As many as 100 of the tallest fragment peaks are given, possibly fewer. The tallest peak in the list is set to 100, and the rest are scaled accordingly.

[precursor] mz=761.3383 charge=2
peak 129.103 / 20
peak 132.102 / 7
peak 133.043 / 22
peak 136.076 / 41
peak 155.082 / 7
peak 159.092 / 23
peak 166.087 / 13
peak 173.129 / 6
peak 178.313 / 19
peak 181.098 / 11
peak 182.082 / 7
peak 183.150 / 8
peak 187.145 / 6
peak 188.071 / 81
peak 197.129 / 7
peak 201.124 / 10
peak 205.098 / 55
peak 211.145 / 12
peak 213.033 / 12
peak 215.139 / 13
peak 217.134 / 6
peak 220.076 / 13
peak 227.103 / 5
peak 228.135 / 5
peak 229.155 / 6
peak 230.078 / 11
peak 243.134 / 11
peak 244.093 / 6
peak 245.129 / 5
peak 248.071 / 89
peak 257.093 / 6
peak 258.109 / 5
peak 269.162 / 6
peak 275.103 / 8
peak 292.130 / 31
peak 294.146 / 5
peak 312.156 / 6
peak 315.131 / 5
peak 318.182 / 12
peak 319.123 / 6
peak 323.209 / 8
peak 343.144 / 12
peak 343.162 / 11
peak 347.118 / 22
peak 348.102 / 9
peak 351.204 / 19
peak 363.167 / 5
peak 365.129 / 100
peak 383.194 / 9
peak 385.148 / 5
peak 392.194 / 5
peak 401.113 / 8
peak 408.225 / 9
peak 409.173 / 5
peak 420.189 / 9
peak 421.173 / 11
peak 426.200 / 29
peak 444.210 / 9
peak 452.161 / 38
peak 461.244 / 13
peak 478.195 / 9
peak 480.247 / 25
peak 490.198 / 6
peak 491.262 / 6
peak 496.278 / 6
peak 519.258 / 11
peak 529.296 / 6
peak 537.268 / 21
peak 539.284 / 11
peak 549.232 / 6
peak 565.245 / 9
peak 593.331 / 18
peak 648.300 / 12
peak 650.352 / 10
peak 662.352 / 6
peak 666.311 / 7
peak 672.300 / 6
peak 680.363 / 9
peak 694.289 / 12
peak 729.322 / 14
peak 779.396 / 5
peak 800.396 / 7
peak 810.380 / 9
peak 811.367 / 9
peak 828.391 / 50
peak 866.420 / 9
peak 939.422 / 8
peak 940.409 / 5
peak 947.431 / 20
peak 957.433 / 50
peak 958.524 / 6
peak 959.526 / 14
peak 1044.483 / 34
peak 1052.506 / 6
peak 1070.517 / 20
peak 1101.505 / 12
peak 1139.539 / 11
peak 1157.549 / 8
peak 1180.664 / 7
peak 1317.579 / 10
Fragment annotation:
365.129 y2
248.071 internal SC[+57.0215]
205.098 y1
957.433 b9
828.391 b8
136.076 Y immonium
452.161 y3
1044.483 y9
292.130 b2
480.247 internal PPGVE
159.092 W immonium
133.043 C(cam) immonium
347.118 y2-H2O
947.431 y8
1070.517 b10
351.204 internal PPGV
593.331 internal PPGVEI
729.322 b7
215.139 internal EI-CO
220.076 internal SC[+57.0215]-CO
694.289 y5
1101.505 y10
421.173 b3
243.134 internal EI
1139.539 b11-H2O
1317.579 b12
201.124 internal IS
810.380 b8-H2O
383.194 internal PGVE
478.195 b4
811.367 b8-NH3
565.245 y4
275.103 b2-NH3
939.422 b9-H2O
1157.549 b11
155.082 internal GP
800.396 a8
1052.506 b10-H2O
672.300 b6
496.278 internal PGVEI
490.198 internal EISC[+57.0215]
173.129 internal IS-CO
940.409 b9-NH3
258.109 internal QE
315.131 internal QEG
Best hit: YQEGPPGVEISC[+57.0215]W
Confidence: 0.99
Other possibilities: none found
Elemental formula: C68H96N16O22S
Monoisotopic mass: 1520.6606 Da
Intensity explained: 61%
Source protein: Inter-alpha-trypsin inhibitor heavy chain H4 (ITIH4, Q14624)
Measured neutral mass: 1520.662 Da
Cleavage: one end was not made by the enzyme
Order taken from the database: Y1-Q2

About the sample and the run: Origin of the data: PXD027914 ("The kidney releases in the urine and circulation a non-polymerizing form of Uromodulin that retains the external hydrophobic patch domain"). Sample source (organism): Homo sapiens. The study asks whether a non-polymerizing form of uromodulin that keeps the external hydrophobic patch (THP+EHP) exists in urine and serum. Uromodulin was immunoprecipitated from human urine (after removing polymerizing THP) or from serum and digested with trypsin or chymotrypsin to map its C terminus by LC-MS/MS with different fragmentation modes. For digestion, chymotrypsin was used. Fragmented using HCD.